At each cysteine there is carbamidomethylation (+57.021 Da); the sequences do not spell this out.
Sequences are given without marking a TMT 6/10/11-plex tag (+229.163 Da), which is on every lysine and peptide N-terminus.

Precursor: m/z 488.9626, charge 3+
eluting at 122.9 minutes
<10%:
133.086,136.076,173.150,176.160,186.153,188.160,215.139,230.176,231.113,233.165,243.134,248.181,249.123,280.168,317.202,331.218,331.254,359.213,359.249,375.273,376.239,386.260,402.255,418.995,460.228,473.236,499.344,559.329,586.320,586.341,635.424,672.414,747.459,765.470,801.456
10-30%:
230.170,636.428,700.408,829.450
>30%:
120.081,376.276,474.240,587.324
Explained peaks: imm. F at 120.081; internal-LE-CO at 215.139; tag ion at 230.170; internal-LE at 243.134; a1 at 331.218; b1 at 359.213; y1-NH3 at 359.249; y1 at 376.276; b2 at 474.240; a3 at 559.329; b3 at 587.324; y3 at 636.428; a4 at 672.414; b4 at 700.408; y4-H2O at 747.459; y4 at 765.470; a5 at 801.456; b5 at 829.450
Peptide: EDILEFIK, probability 0.99
Modifications: only the fixed ones
Chemical formula: C63[13C]8H115N11[15N]2O19
Theoretical neutral mass: 1463.8641 Da
Mass error: +1.3 ppm
Share of listed intensity explained: 88%
Protein match: Cullin-5 (CUL5, Q93034)
Residues: 67-74
Observed mass: 1463.866 Da
Residues whose order the peaks leave open: F6-I7

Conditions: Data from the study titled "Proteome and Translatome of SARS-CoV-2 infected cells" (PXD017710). The analysed material came from Homo sapiens. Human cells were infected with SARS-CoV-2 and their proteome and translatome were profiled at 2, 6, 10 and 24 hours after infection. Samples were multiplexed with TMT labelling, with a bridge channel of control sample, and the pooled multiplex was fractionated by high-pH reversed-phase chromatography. Recorded for this sample: run type: fraction series; material: cells; fraction: 4. Proteins were subjected to digestion with trypsin. Recorded with HCD fragmentation (instrument: Q Exactive HF).